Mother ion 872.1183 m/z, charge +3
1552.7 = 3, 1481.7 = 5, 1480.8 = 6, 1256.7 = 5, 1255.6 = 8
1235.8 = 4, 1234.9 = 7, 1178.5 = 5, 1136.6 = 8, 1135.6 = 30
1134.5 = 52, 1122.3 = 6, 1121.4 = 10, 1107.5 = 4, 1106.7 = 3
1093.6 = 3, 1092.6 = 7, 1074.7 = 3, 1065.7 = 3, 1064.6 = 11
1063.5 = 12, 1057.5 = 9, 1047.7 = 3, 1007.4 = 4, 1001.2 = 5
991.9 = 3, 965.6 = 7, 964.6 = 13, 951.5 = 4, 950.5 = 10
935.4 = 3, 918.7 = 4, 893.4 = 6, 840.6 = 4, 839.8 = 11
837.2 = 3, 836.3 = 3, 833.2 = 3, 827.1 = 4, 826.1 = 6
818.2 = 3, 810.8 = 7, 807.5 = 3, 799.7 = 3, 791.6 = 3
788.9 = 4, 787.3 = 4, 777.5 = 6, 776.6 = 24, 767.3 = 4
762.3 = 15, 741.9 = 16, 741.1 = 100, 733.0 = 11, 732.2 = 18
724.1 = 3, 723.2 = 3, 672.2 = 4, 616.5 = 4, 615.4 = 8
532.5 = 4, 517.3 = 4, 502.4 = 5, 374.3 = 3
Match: KVETDVDYIAPQYQTTFLQNLK (99%)
Modifications: none
Chemical formula: C119H184N28O38
Mass error: +0.2 ppm
Matched intensity: 67%
Neutral mass: 2613.333 Da
Stretches of unproven order: K1-V6, P11-Q12, T15-F17, N20-K22
Fragment matches:
1552.7 = 3 n/a, 1481.7 = 5 y12 isotope, 1480.8 = 6 y12, 1256.7 = 5 y10 isotope, 1255.6 = 8 y10
1235.8 = 4 n/a, 1234.9 = 7 n/a, 1178.5 = 5 n/a, 1136.6 = 8 n/a, 1135.6 = 30 b10 isotope
1134.5 = 52 b10, 1122.3 = 6 n/a, 1121.4 = 10 b19^2+, 1107.5 = 4 n/a, 1106.7 = 3 n/a
1093.6 = 3 y9 isotope, 1092.6 = 7 y9, 1074.7 = 3 n/a, 1065.7 = 3 n/a, 1064.6 = 11 b9 isotope
1063.5 = 12 b9, 1057.5 = 9 n/a, 1047.7 = 3 n/a, 1007.4 = 4 n/a, 1001.2 = 5 n/a
991.9 = 3 n/a, 965.6 = 7 y8 isotope, 964.6 = 13 y8, 951.5 = 4 b8 isotope, 950.5 = 10 b8
935.4 = 3 n/a, 918.7 = 4 n/a, 893.4 = 6 n/a, 840.6 = 4 n/a, 839.8 = 11 n/a
837.2 = 3 n/a, 836.3 = 3 n/a, 833.2 = 3 n/a, 827.1 = 4 n/a, 826.1 = 6 b14^2+
818.2 = 3 n/a, 810.8 = 7 n/a, 807.5 = 3 n/a, 799.7 = 3 n/a, 791.6 = 3 n/a
788.9 = 4 n/a, 787.3 = 4 b7, 777.5 = 6 n/a, 776.6 = 24 y13^2+, 767.3 = 4 n/a
762.3 = 15 y6 or b13^2+, 741.9 = 16 n/a, 741.1 = 100 y12^2+, 733.0 = 11 n/a, 732.2 = 18 y12-H2O^2+ or y12-NH3^2+
724.1 = 3 n/a, 723.2 = 3 n/a, 672.2 = 4 b6, 616.5 = 4 n/a, 615.4 = 8 y5
532.5 = 4 n/a, 517.3 = 4 n/a, 502.4 = 5 y4, 374.3 = 3 y3

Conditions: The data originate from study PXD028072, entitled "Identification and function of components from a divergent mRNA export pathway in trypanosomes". Organism of origin: Trypanosoma cruzi Dm28c. Conditions of this sample: strain: Dm28c; genotype: wild type. Protease for the digest: trypsin. Instrument: LTQ Orbitrap XL ETD. Expect fragment mass errors of up to 0.5 m/z.